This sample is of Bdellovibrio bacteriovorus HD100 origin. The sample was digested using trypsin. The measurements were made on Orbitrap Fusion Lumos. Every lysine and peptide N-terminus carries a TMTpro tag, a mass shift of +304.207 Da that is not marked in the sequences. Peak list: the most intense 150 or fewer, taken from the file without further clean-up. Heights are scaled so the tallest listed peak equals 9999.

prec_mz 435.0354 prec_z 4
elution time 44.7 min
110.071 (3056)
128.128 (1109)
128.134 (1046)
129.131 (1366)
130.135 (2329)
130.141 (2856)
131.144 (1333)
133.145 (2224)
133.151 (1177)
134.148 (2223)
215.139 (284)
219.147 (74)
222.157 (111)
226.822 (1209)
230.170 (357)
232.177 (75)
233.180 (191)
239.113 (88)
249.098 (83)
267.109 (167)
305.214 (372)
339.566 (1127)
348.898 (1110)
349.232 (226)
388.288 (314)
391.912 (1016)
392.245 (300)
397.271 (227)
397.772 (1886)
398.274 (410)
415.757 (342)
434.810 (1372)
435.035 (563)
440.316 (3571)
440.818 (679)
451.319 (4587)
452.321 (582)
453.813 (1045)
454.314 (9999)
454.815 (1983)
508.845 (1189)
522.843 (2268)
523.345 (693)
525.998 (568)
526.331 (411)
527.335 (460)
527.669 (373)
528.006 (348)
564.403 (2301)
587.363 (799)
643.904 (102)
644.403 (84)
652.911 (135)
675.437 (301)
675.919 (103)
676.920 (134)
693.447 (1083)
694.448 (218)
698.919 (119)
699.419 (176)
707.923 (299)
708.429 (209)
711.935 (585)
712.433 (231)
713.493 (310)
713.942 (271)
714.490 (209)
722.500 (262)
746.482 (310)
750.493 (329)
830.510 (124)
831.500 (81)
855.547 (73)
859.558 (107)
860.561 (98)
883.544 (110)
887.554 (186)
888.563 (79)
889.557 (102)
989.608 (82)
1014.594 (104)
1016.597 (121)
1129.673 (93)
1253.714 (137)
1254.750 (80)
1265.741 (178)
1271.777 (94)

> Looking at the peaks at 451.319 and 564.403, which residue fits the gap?
The gap equals 113.084 and corresponds to leucine or isoleucine (L/I), which has a residue mass of 113.084.

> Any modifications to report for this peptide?
No.

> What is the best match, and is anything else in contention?
KGLHEIK
Conf.: 0.99

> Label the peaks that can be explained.
b3 2+ 454.314, y1 451.319, imm H 110.071, reporter ion 130.141, reporter ion 130.135, y2 564.403, b4 2+ 522.843, reporter ion 133.145, reporter ion 134.148, b3 2+ iso1 454.815, b2 2+ 397.772, reporter ion 129.131, reporter ion 131.144, reporter ion 133.151, b4 3+ 348.898, reporter ion 128.128, y3 693.447, reporter ion 128.134, b5 3+ 391.912, b5 2+ 587.363, b4 2+ iso1 523.345, y1 iso1 452.321, precursor 4+ 435.035, b2 2+ iso1 398.274, whole tag 305.214, y4 2+ 415.757, y3-H2O 675.437, b5 3+ iso1 392.245, b4 3+ iso1 349.232, y3 iso1 694.448, internal HE 267.109, y4 830.510, b6 2+ 643.904, internal HE-CO 239.113, b6 2+ iso1 644.403, internal HE-H2O 249.098

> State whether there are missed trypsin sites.
The number of missed sites is 1: after K1.

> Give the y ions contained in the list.
y1, y2, y3 and y4.

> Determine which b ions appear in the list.
b2, b3, b4, b5 and b6.

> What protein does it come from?
Beta sliding clamp (dnaN, Q6MRS0), residues 200 to 206.